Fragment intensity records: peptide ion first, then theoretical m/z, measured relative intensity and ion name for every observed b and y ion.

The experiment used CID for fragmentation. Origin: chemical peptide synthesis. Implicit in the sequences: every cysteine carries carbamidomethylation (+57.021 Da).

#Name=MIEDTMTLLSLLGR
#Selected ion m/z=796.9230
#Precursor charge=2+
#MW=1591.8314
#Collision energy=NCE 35
232.140; 0.104 y2
245.132; 0.076 b2
345.224; 0.159 y3
374.174; 0.097 b3
386.258; 0.024 y7(2+)
458.309; 0.407 y4
489.201; 0.089 b4
502.302; 0.081 y9(2+)
545.341; 1.000 y5
590.249; 0.153 b5
610.339; 0.084 y11(2+)
658.425; 0.654 y6
674.861; 0.218 y12(2+)
721.290; 0.264 b6
731.403; 0.172 y13(2+)
771.509; 0.244 y7
822.337; 0.129 b7
872.556; 0.414 y8
935.421; 0.289 b8
1003.597; 0.292 y9
1048.505; 0.382 b9
1104.645; 0.081 y10
1135.537; 0.192 b10
1219.672; 0.190 y11
1248.621; 0.062 b11
1348.714; 0.305 y12
1361.705; 0.234 b12
1418.727; 0.050 b13
1461.798; 0.013 y13
$$$$

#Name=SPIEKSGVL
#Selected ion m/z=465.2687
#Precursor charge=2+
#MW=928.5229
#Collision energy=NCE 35
132.102; 0.015 y1
185.092; 0.157 b2
231.170; 0.020 y2
252.163; 0.005 y5(2+)
278.160; 0.002 b5(2+)
288.192; 0.003 y3
298.176; 0.143 b3
316.684; 0.002 y6(2+)
321.676; 0.003 b6(2+)
350.187; 0.020 b7(2+)
373.226; 0.511 y7(2+)
375.224; 0.022 y4
399.721; 0.107 b8(2+)
421.753; 1.000 y8(2+)
427.219; 0.144 b4
503.319; 0.278 y5
555.314; 0.055 b5
632.361; 0.738 y6
642.346; 0.024 b6
699.367; 0.037 b7
745.445; 0.586 y7
798.436; 0.387 b8
842.498; 0.011 y8
$$$$

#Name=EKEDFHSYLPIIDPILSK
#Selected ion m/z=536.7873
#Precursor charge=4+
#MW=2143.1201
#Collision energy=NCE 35
174.118; 0.001 y3(2+)
194.097; 0.001 b3(2+)
234.145; 0.009 y2
258.145; 0.002 b2
279.186; 0.089 y5(2+)
325.145; 0.002 b5(2+)
336.700; 0.100 y6(2+)
346.151; 0.002 b8(3+)
347.229; 0.015 y3
383.845; 0.004 b9(3+)
387.187; 0.003 b3
393.242; 0.152 y7(2+)
393.674; 0.152 b6(2+)
416.196; 0.117 b10(3+)
437.190; 0.003 b7(2+)
453.891; 0.041 b11(3+)
460.313; 0.016 y4
491.586; 0.149 b12(3+)
502.214; 0.013 b4
518.722; 0.021 b8(2+)
529.928; 0.003 b13(3+)
548.312; 0.006 y14(3+)
557.366; 0.220 y5
562.279; 0.014 b14(3+)
575.264; 0.120 b9(2+)
586.654; 0.002 y15(3+)
599.973; 0.004 b15(3+)
623.791; 0.094 b10(2+)
629.668; 0.003 y16(3+)
636.384; 0.002 y11(2+)
649.283; 0.040 b5
666.679; 0.012 b17(3+)
672.366; 0.326 y17(3+)
672.393; 0.326 y6
680.333; 1.000 b11(2+)
736.875; 0.130 b12(2+)
785.477; 0.168 y7
786.342; 0.080 b6
794.388; 0.106 b13(2+)
842.914; 0.001 b14(2+)
873.374; 0.003 b7
879.477; 0.001 y15(2+)
898.561; 0.004 y8
899.457; 0.007 b15(2+)
995.614; 0.001 y9
999.515; 0.001 b17(2+)
1036.437; 0.001 b8
1108.698; 0.001 y10
1149.521; 0.001 b9
$$$$

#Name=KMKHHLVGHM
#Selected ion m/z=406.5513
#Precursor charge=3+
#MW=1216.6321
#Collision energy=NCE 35
144.062; 0.005 y2(2+)
150.058; 0.097 y1
222.107; 0.037 y4(2+)
260.143; 0.070 b2
263.152; 0.029 b4(2+)
287.117; 0.033 y2
331.681; 0.163 b5(2+)
344.139; 0.094 y3
347.179; 0.565 y6(2+)
388.223; 1.000 b6(2+)
388.238; 1.000 b3
415.708; 0.142 y7(2+)
443.207; 0.269 y4
466.268; 0.077 b8(2+)
479.756; 0.152 y8(2+)
525.297; 0.840 b4
534.798; 0.460 b9(2+)
545.276; 0.535 y9(2+)
556.291; 0.097 y5
662.356; 0.015 b5
693.350; 0.037 y6
830.409; 0.040 y7
874.508; 0.011 b7
958.504; 0.005 y8
$$$$

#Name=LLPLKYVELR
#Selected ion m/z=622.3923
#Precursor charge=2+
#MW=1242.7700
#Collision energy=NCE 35
175.119; 0.002 y1
227.175; 0.013 b2
283.207; 0.001 b5(2+)
288.203; 0.055 y2
324.228; 0.007 b3
340.192; 0.005 y5(2+)
404.240; 0.023 y6(2+)
414.273; 0.001 b7(2+)
417.246; 0.011 y3
437.312; 0.006 b4
460.782; 0.006 y7(2+)
509.308; 1.000 y8(2+)
516.314; 0.027 y4
535.336; 0.002 b9(2+)
565.407; 0.028 b5
565.850; 0.028 y9(2+)
679.377; 0.104 y5
728.471; 0.010 b6
807.472; 0.059 y6
827.539; 0.005 b7
920.556; 0.014 y7
956.582; 0.042 b8
1017.609; 0.103 y8
1069.666; 0.006 b9
1130.693; 0.001 y9
$$$$

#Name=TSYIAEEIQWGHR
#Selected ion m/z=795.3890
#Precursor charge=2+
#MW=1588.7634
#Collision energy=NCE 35
312.178; 0.090 y2
352.150; 0.129 b3
369.199; 0.271 y3
463.236; 0.019 y7(2+)
465.234; 0.069 b4
527.757; 0.031 y8(2+)
536.271; 0.049 b5
555.279; 0.683 y4
563.275; 0.147 y9(2+)
619.817; 0.305 y10(2+)
665.314; 0.109 b6
683.337; 0.671 y5
701.349; 0.495 y11(2+)
708.333; 0.012 b12(2+)
744.865; 0.083 y12(2+)
796.421; 0.001 y6
907.441; 0.192 b8
925.464; 0.531 y7
1035.499; 0.090 b9
1054.506; 0.688 y8
1125.544; 1.000 y9
1221.579; 0.128 b10
1238.628; 0.156 y10
1278.600; 0.060 b11
1401.691; 0.025 y11
1415.659; 0.128 b12
$$$$

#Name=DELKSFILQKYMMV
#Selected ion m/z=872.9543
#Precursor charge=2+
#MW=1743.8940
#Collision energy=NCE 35
245.077; 0.017 b2
249.127; 0.023 y2
358.161; 0.095 b3
380.167; 0.052 y3
417.224; 0.020 b7(2+)
486.256; 0.120 b4
513.280; 0.043 y8(2+)
543.231; 0.080 y4
573.288; 0.128 b5
601.843; 0.044 b10(2+)
630.330; 0.076 y10(2+)
671.326; 0.424 y5
683.374; 0.325 b11(2+)
694.377; 0.192 y11(2+)
720.356; 0.186 b6
748.895; 0.671 b12(2+)
750.919; 0.339 y12(2+)
799.384; 0.276 y6
814.415; 1.000 b13(2+)
815.441; 0.469 y13(2+)
833.440; 0.568 b7
912.468; 0.355 y7
946.524; 0.381 b8
1025.552; 0.189 y8
1074.583; 0.559 b9
1172.621; 0.159 y9
1202.678; 0.262 b10
1259.653; 0.411 y10
1365.741; 0.170 b11
1387.748; 0.070 y11
1496.782; 0.214 b12
1500.832; 0.014 y12
1627.822; 0.004 b13
$$$$

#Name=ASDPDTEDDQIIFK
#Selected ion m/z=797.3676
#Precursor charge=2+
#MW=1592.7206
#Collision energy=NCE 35
274.103; 0.007 b3
294.181; 0.064 y2
371.156; 0.004 b4
407.265; 0.067 y3
486.183; 0.016 b5
504.256; 0.002 y8(2+)
520.349; 0.029 y4
554.780; 0.002 y9(2+)
587.231; 0.029 b6
612.293; 0.003 y10(2+)
648.408; 0.036 y5
660.820; 1.000 y11(2+)
716.273; 0.057 b7
718.333; 0.327 y12(2+)
761.849; 0.015 y13(2+)
763.435; 0.049 y6
831.300; 0.019 b8
878.462; 0.142 y7
946.327; 0.021 b9
1007.504; 0.103 y8
1074.386; 0.019 b10
1108.552; 0.091 y9
1187.470; 0.055 b11
1223.579; 0.033 y10
1300.554; 0.069 b12
1320.632; 0.084 y11
1435.659; 0.009 y12
1447.622; 0.025 b13
1522.691; 0.001 y13
$$$$

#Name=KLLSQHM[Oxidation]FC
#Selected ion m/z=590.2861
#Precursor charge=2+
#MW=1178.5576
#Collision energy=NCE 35
179.048; 0.124 y1
242.186; 0.104 b2
305.609; 0.014 y4(2+)
326.117; 0.359 y2
354.214; 0.040 b6(2+)
355.270; 0.098 b3
413.155; 0.142 y6(2+)
427.731; 0.310 b7(2+)
442.302; 0.129 b4
469.697; 0.316 y7(2+)
473.152; 0.375 y3
501.266; 1.000 b8(2+)
526.239; 0.473 y8(2+)
570.361; 0.347 b5
610.211; 0.330 y4
707.420; 0.342 b6
738.270; 0.119 y5
825.302; 0.299 y6
854.455; 0.271 b7
938.386; 0.325 y7
1001.524; 0.243 b8
1051.470; 0.209 y8
$$$$

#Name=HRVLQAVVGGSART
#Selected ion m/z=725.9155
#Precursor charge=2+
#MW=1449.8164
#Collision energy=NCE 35
294.167; 0.109 b2
324.177; 0.007 y7(2+)
347.204; 0.010 y3
393.236; 0.019 b3
434.236; 0.023 y4
452.280; 0.052 b8(2+)
473.259; 0.025 y10(2+)
480.791; 0.150 b9(2+)
491.257; 0.059 y5
506.320; 0.053 b4
509.301; 0.132 b10(2+)
548.279; 0.073 y6
552.817; 0.017 b11(2+)
579.336; 0.065 y12(2+)
588.336; 0.023 b12(2+)
634.378; 0.164 b5
647.347; 0.317 y7
657.386; 1.000 y13(2+)
666.386; 0.974 b13(2+)
705.415; 0.114 b6
746.416; 0.043 y8
804.484; 0.150 b7
817.453; 0.165 y9
903.552; 0.222 b8
945.511; 0.109 y10
960.574; 0.114 b9
1017.595; 0.042 b10
1058.595; 0.154 y11
1104.627; 0.036 b11
1157.664; 0.396 y12
1175.664; 0.075 b12
1313.765; 0.019 y13
$$$$

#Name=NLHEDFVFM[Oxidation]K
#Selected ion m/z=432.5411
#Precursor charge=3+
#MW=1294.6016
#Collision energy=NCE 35
147.113; 0.021 y1
183.100; 0.008 b3(2+)
221.112; 0.077 y3(2+)
228.134; 0.022 b2
270.646; 0.156 y4(2+)
294.148; 0.040 y2
305.135; 0.042 b5(2+)
344.180; 0.042 y5(2+)
365.193; 0.118 b3
378.669; 0.150 b6(2+)
401.694; 0.019 y6(2+)
428.203; 0.001 b7(2+)
441.217; 1.000 y3
466.215; 0.008 y7(2+)
494.236; 0.009 b4
501.738; 0.017 b8(2+)
534.745; 0.131 y8(2+)
540.285; 0.344 y4
575.255; 0.030 b9(2+)
591.287; 0.100 y9(2+)
609.263; 0.086 b5
687.353; 0.022 y5
756.331; 0.359 b6
802.380; 0.001 y6
855.400; 0.027 b7
931.423; 0.001 y7
1002.468; 0.001 b8
$$$$

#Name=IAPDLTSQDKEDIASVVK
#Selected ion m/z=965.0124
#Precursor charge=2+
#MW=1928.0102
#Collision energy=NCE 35
345.250; 0.019 y3
397.208; 0.039 b4
432.282; 0.054 y4
503.319; 0.053 y5
510.292; 0.032 b5
535.280; 0.008 b10(2+)
552.301; 0.012 y10(2+)
611.340; 0.043 b6
616.330; 0.178 y11(2+)
616.403; 0.178 y6
657.315; 0.034 b12(2+)
698.372; 0.020 b7
710.370; 0.039 y13(2+)
731.430; 0.086 y7
749.375; 0.050 b14(2+)
766.912; 0.250 y14(2+)
792.891; 0.048 b15(2+)
824.425; 0.048 y15(2+)
826.430; 0.051 b8
842.425; 0.071 b16(2+)
860.472; 0.093 y8
872.952; 1.000 y16(2+)
891.960; 0.082 b17(2+)
908.470; 0.173 y17(2+)
941.457; 0.125 b9
988.567; 0.144 y9
1069.552; 0.042 b10
1103.594; 0.099 y10
1198.595; 0.038 b11
1231.653; 0.070 y11
1313.622; 0.135 b12
1318.685; 0.157 y12
1419.733; 0.135 y13
1426.706; 0.048 b13
1497.743; 0.028 b14
1532.817; 0.022 y14
1584.775; 0.010 b15
1647.844; 0.012 y15
1683.844; 0.035 b16
1744.896; 0.008 y16
1782.912; 0.019 b17
1815.933; 0.003 y17
$$$$

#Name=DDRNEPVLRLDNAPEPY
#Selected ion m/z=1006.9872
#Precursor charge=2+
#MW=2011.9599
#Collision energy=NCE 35
279.134; 0.001 y2
387.162; 0.013 b3
408.177; 0.002 y3
470.230; 0.001 b8(2+)
501.205; 0.019 b4
505.229; 0.061 y4
548.281; 0.016 b9(2+)
576.266; 0.014 y5
594.306; 0.003 y10(2+)
604.823; 0.087 b10(2+)
630.248; 0.089 b5
662.336; 0.304 b11(2+)
690.309; 0.046 y6
692.367; 0.005 y12(2+)
719.358; 0.043 b12(2+)
727.301; 0.005 b6
754.876; 0.062 b13(2+)
803.403; 0.022 b14(2+)
805.336; 0.007 y7
826.369; 0.053 b7
867.924; 0.464 b15(2+)
891.960; 0.606 y15(2+)
916.450; 0.040 b16(2+)
918.420; 0.015 y8
939.453; 0.026 b8
949.474; 1.000 y16(2+)
1074.521; 0.016 y9
1095.554; 0.012 b9
1187.605; 0.013 y10
1208.638; 0.036 b10
1286.674; 0.003 y11
1323.665; 0.145 b11
1383.727; 0.180 y12
1437.708; 0.006 b12
1508.745; 0.005 b13
1512.769; 0.015 y13
1605.798; 0.001 b14
1626.812; 0.019 y14
1734.841; 0.001 b15
$$$$